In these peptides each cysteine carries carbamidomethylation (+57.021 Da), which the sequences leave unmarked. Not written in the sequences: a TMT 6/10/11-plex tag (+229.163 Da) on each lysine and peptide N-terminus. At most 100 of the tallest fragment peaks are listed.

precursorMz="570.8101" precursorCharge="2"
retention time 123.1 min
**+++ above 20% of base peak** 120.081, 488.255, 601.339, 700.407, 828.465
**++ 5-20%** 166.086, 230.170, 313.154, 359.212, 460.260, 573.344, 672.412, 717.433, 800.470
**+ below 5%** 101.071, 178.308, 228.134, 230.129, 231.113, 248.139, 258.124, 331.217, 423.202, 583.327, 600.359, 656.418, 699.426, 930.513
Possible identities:
#1 EEIVQFF | 0.99
PTMs: only the fixed ones
Formula: C52[13C]4H82N9[15N]O15
Intensity explained: 92%
Cleavage: one end was not made by the enzyme
Order not shown by the fragments: none
Matched peaks: b3 601.339; b2 488.255; b4 700.407; imm. F 120.081; b5 828.465; a3 573.344; y1 166.086; b1 359.212; y2 313.154; a2 460.260; a5 800.470; a4 672.412; tag ion 230.170; a1 331.217; int(VQ) 228.134; y3-H2O 423.202; imm. Q 101.071; b3-H2O 583.327

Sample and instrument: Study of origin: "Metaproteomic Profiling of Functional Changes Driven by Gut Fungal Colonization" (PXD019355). Sample: Mus musculus. Sample details: material: jejunal tissue. Cleavage enzyme: trypsin. Run on Orbitrap Fusion Lumos, fragmented with HCD.